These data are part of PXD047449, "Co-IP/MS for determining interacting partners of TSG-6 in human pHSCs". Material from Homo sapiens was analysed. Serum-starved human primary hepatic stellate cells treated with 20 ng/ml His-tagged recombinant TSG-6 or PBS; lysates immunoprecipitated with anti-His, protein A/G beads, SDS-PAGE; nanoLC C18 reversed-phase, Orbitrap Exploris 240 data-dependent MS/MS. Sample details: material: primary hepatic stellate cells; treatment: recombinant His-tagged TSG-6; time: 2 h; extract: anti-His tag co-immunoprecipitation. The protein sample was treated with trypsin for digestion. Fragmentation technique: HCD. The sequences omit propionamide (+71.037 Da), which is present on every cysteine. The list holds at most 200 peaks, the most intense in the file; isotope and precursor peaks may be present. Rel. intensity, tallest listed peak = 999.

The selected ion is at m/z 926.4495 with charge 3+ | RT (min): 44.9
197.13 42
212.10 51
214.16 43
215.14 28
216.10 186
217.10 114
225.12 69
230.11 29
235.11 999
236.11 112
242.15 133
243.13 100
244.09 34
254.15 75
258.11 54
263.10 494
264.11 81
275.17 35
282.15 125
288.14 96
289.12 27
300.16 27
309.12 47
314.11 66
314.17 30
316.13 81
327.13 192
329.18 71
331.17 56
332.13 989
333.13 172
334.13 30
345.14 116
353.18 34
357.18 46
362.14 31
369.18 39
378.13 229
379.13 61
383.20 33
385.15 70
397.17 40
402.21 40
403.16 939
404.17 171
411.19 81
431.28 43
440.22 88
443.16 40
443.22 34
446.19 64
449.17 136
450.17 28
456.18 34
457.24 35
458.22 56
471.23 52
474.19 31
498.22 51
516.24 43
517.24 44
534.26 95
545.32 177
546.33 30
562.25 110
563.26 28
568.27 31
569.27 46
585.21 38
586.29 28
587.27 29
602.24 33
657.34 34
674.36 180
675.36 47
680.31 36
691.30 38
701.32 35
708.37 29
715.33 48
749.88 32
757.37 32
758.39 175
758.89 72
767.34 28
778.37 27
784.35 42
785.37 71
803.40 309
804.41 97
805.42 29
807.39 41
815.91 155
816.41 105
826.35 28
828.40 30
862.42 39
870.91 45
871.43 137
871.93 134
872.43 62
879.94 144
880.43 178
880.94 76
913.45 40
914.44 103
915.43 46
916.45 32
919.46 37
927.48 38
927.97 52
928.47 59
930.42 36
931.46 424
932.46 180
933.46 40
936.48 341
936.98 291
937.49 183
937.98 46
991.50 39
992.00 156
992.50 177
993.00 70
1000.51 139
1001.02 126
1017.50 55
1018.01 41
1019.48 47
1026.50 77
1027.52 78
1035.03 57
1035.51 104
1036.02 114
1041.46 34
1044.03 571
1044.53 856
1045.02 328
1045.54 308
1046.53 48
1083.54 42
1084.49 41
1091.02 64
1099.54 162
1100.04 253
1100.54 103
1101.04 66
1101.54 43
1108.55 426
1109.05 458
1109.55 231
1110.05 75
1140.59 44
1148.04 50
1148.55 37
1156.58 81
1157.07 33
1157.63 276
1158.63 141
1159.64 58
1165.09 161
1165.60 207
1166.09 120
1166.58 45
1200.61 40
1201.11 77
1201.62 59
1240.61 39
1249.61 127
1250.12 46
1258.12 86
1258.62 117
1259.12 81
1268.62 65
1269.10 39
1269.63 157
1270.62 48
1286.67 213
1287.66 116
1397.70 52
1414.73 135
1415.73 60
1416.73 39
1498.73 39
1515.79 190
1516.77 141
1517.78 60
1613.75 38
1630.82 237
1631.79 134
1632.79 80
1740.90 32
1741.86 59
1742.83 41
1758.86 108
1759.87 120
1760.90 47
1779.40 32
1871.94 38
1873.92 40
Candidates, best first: {"DFS(fo)ALESQLQDTQELLQEENRQK": "good"}
PTMs: formylation on S3 | Error: +4.1 ppm | Matched intensity: 70% | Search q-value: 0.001 | Organism: Homo sapiens | Neutral mass: 2776.327 Da
Marked peaks: 212.10 -> internal-TQ-H2O, 214.16 -> internal-QL-CO, 215.14 -> internal-LE-CO, 216.10 -> internal-SQ, 225.12 -> internal-LE-H2O, 230.11 -> internal-TQ, 235.11 -> a2+, 236.11 -> a2+ M+1, 242.15 -> internal-QL, 243.13 -> internal-LE, 244.09 -> internal-QD, 258.11 -> internal-QE, 263.10 -> b2+, 264.11 -> b2+ M+1, 275.17 -> y2+, 282.15 -> internal-S(fo)AL-H2O, 300.16 -> internal-S(fo)AL, 314.17 -> internal-ALE, 327.13 -> internal-ESQ-H2O, 329.18 -> internal-SQL, 345.14 -> internal-ESQ, 357.18 -> internal-LQD, 378.13 -> b3+, 379.13 -> b3+ M+1, 402.21 -> y6++, 431.28 -> y3+, 449.17 -> b4+, 450.17 -> b4+ M+1, 457.24 -> y7-H2O++, 474.19 -> internal-DTQE, 534.26 -> a5+, 545.32 -> y4+, 546.33 -> y4+ M+1, 562.25 -> b5+, 563.26 -> b5+ M+1, 657.34 -> y5-NH3+, 674.36 -> y5+, 675.36 -> y5+ M+1, 691.30 -> b6+, 749.88 -> y12-NH3++, 758.39 -> y12++, 758.89 -> y12++ M+1, 803.40 -> y6+, 804.41 -> y6+ M+1, 805.42 -> y6+ M+2, 807.39 -> y13-NH3++, 815.91 -> y13++, 816.41 -> y13++ M+1, 871.43 -> y14-NH3++, 871.93 -> y14-NH3++ M+1, 872.43 -> y14-NH3++ M+2, 879.94 -> y14++, 880.43 -> y14++ M+1, 880.94 -> y14++ M+2, 913.45 -> y7-H2O+, 914.44 -> y7-NH3+, 915.43 -> y7-NH3+ M+1, 931.46 -> y7+, 932.46 -> y7+ M+1, 933.46 -> y7+ M+2, 936.48 -> y15++, 936.98 -> y15++ M+1, 937.49 -> y15++ M+2, 937.98 -> y15++ M+3, 991.50 -> y16-H2O++, 992.00 -> y16-NH3++, 992.50 -> y16-NH3++ M+1, 993.00 -> y16-NH3++ M+2, 1000.51 -> y16++, 1001.02 -> y16++ M+1, 1019.48 -> b9+, 1027.52 -> y8-NH3+, 1035.03 -> y17-H2O++, 1035.51 -> y17-NH3++, 1036.02 -> y17-NH3++ M+1, 1044.03 -> y17++, 1044.53 -> y8+, 1045.54 -> y8+ M+1, 1046.53 -> y8+ M+2, 1099.54 -> y18-H2O++, 1100.04 -> y18-NH3++, 1100.54 -> y18-NH3++ M+1, 1101.04 -> y18-NH3++ M+2, 1101.54 -> y18-NH3++ M+3, 1108.55 -> y18++, 1109.05 -> y18++ M+1, 1109.55 -> y18++ M+2, 1110.05 -> y18++ M+3, 1140.59 -> y9-NH3+, 1156.58 -> y19-NH3++, 1157.63 -> y9+, 1158.63 -> y9+ M+1, 1159.64 -> y9+ M+2, 1165.09 -> y19++, 1165.60 -> y19++ M+1, 1166.09 -> y19++ M+2, 1200.61 -> y20++, 1201.11 -> y20++ M+1, 1249.61 -> y21-NH3++, 1250.12 -> y21-NH3++ M+1, 1258.12 -> y21++, 1258.62 -> y21++ M+1, 1259.12 -> y21++ M+2, 1286.67 -> y10+, 1287.66 -> y10+ M+1, 1397.70 -> y11-NH3+, 1414.73 -> y11+, 1415.73 -> y11+ M+1, 1416.73 -> y11+ M+2, 1515.79 -> y12+, 1630.82 -> y13+, 1741.86 -> y14-NH3+, 1758.86 -> y14+, 1759.87 -> y14+ M+1, 1871.94 -> y15+